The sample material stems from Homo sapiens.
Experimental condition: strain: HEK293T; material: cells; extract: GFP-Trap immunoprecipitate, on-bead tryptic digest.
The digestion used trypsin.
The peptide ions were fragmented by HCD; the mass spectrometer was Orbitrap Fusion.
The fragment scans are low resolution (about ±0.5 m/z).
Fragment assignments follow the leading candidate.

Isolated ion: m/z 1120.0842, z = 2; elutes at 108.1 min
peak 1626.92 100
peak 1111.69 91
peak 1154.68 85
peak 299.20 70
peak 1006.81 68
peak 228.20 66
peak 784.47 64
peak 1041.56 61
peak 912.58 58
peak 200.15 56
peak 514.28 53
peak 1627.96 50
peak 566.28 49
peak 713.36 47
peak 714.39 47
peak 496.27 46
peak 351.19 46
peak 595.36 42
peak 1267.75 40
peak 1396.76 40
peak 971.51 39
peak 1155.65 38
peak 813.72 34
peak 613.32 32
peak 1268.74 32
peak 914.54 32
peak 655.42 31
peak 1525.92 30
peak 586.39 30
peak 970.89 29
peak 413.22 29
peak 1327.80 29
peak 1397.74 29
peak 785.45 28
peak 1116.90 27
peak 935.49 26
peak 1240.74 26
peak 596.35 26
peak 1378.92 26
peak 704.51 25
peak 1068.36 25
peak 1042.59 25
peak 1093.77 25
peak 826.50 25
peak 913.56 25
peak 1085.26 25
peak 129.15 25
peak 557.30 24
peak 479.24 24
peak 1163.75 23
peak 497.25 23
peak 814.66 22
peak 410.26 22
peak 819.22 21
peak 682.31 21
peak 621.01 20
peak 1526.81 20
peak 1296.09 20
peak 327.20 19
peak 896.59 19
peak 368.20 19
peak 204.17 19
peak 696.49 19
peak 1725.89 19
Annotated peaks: y2 +GK (204.17) | y3 +F (351.19) | y4 +Q (479.24) | y5 +S (566.28) | y6 +F (713.36) | y7 +A (784.47) | y8 +K (912.58) | y9 +E (1041.56) | y10 +L (1154.68) | y11 +I (1267.75) | y12 +E (1396.76) | y13 +E (1525.92) | y14 +T (1626.92) | y15 +V (1725.89) | y17^2 +NT (970.89) | y18^2 +A (1006.81) | b2 +NL (228.20) | b3 +A (299.20) | b4 +N (413.22) | b5 +T (514.28) | b6 +V (613.32) | b12 (1327.80) | y1-18 (129.15) | b5-18 (496.27) | b6-18 (595.36) | b7-18 (696.49) | b8-17 (826.50) | a2 (200.15) | y7 isotope (785.45) | y8 isotope (913.56) | y9 isotope (1042.59) | y10 isotope (1155.65) | y11 isotope (1268.74) | y12 isotope (1397.74) | y14 isotope (1627.96)
Match: NLANTVTEEILEKAFSQFGK
Estimated probability: 99%
Mods: none | Calculated monoisotopic mass: 2238.1532 Da | Precursor mass error: +0.3 ppm | Bonds covered: 17 of 19 | Protein: Heterogeneous nuclear ribonucleoprotein Q (SYNCRIP, O60506) | Stretches of unproven order: N1-L2, G19-K20